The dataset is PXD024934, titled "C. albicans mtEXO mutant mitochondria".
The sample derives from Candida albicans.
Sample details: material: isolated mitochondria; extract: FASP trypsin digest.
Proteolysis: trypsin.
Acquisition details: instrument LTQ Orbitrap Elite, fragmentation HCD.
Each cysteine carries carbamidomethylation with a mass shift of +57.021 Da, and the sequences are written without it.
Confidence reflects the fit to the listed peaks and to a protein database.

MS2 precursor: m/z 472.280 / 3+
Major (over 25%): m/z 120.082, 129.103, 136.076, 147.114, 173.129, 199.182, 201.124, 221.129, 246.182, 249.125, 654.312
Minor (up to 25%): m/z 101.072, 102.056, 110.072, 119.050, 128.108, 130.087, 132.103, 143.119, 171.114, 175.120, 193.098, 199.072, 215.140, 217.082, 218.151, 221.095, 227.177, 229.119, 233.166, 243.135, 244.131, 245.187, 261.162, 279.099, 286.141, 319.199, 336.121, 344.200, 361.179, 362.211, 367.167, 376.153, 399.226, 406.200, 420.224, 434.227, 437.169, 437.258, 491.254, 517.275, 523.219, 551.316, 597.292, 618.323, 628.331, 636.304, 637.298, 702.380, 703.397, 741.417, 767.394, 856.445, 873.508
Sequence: SLIDIGLDKVDVK
Assignment confidence: 99%
Bonds covered: 6 of 12
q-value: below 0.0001
Protein's organism: Candida albicans
Identified fragments:
129.103	y1-H2O
130.087	y1-NH3
147.114	y1
173.129	a2
201.124	b2
246.182	y2
286.141	internal DIG
399.226	internal IDIG
437.258	y8^2+
551.316	y10^2+
703.397	y6
873.508	y8